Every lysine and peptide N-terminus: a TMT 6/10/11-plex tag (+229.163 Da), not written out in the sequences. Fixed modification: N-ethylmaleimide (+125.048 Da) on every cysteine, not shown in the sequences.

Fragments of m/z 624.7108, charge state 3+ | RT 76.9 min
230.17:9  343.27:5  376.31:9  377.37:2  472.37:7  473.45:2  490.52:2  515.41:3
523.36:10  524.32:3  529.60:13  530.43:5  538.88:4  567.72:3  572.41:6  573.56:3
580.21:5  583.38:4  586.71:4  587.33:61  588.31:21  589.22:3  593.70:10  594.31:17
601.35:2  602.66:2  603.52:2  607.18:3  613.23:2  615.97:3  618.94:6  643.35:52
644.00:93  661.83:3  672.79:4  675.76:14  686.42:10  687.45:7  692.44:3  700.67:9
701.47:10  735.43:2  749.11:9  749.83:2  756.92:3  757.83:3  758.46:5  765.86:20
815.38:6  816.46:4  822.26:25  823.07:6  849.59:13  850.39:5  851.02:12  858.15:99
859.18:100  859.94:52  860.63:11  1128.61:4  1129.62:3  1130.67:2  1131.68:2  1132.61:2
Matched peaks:
376.31,y1 +K
523.36,y2 +F
686.42,y3 +Y
815.38,y4 +E
643.35,y6++ +LK
765.86,y8++ +ED
343.27,b1 +L
472.37,b2 +E
587.33,b3 +D
529.60,b5++ +LK
594.31,b6++ +E
675.76,b7++ +Y
749.11,b8++ +F
377.37,y1 isotope
473.45,b2 isotope
524.32,y2 isotope
588.31,b3 isotope
816.46,y4 isotope
Peptide call: LEDLKEYFK (prob. 0.99)
Modifications: only the fixed ones; Monoisotopic mass: 1871.1013 Da; Explained intensity: 32%; Bond coverage: 7 of 8; Protein: Lipase maturation factor 1 (Lmf1, Q3U3R4); Position in protein: 551-559; Protein's organism: Mus musculus; Neutral mass: 1871.111 Da; Order not shown by the fragments: L4-K5

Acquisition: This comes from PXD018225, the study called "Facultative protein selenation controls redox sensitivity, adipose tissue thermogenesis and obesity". Organism of origin: Mus musculus. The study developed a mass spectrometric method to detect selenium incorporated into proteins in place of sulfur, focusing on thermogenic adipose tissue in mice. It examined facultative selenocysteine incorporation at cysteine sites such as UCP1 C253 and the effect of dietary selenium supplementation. Peptides were generated by digestion with trypsin. The peptide ions were fragmented by CID; the mass spectrometer was LTQ Orbitrap Velos. MS2 resolution: low (0.5 m/z tolerance).